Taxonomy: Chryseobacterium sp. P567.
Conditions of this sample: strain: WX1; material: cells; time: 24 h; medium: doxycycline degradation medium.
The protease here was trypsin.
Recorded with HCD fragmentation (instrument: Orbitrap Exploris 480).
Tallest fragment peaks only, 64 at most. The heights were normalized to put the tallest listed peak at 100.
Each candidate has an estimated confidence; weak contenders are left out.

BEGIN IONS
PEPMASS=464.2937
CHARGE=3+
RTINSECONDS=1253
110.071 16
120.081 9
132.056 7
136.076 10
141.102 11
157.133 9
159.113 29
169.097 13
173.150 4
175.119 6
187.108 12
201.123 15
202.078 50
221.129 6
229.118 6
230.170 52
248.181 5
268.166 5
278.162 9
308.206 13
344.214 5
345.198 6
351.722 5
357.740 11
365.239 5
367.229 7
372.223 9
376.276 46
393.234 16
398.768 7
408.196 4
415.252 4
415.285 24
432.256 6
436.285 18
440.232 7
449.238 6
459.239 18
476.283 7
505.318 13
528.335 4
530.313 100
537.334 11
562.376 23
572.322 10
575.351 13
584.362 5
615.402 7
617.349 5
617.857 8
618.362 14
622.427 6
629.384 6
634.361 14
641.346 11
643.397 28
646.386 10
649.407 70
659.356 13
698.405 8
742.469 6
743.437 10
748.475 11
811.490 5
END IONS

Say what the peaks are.
376.28 (y1 +K[TMT6plex]), 562.38 (y3 +VS), 649.41 (y4 +S), 748.48 (y5 +V), 415.29 (b2 +GK[TMT6plex]), 530.31 (b3 +D), 643.40 (b4 +I), 742.47 (b5 +V), 415.25 (b6²⁺ +S), 811.49 (b6-H2O), 615.40 (a4), 230.17 (whole tag)

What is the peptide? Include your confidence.
GK[TMT6plex]DIVSVSK[TMT6plex] 99%

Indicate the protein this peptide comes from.
3-hydroxyacyl-CoA dehydrogenase/enoyl-CoA hydratase family protein (EG352_02230, A0AAD0Z0C7, Chryseobacterium indologenes), residues 674 to 682; the same sequence is also encoded elsewhere (other genes: 1).

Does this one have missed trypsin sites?
1 skipped, after K2.

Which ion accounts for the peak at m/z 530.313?
Peak at m/z 530.313, assigned b3: the first 3 residues (GKD), charge 1+.